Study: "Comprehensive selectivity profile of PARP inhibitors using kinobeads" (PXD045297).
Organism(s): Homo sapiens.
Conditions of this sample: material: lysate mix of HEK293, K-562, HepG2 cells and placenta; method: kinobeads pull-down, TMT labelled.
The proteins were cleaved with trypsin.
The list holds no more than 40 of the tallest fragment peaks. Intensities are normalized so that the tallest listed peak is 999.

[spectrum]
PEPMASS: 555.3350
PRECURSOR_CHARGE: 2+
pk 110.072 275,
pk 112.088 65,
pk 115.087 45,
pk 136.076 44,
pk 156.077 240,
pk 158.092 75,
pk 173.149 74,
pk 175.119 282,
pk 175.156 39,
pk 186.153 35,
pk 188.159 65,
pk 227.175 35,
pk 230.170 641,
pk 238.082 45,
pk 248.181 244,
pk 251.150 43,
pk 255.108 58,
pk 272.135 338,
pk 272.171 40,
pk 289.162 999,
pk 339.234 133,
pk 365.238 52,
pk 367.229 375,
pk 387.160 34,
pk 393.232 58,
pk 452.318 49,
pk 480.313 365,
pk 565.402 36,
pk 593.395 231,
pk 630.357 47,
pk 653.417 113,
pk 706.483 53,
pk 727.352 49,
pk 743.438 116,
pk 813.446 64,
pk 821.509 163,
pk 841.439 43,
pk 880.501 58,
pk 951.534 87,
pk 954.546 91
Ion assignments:
110.072 immonium H
112.088 immonium R-NH3
158.092 y1-NH3
175.119 y1
227.175 int. LI
230.170 tag ion
272.135 y2-NH3
289.162 y2
339.234 a1
367.229 b1
387.160 y3-NH3
452.318 a2
480.313 b2
565.402 a3
593.395 b3
630.357 y5
706.483 b4
743.438 y6
821.509 b5
Candidate peptides:
* (+229.16)-HLIIDNR | high, 99%
Modified residues: a TMT 6/10/11-plex tag on the N-terminus; Theoretical neutral mass: 1108.6556 Da; Precursor mass error: -0.1 ppm; Intensity explained: 73%; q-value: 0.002; Measured neutral mass: 1108.655 Da; Stretches of unproven order: none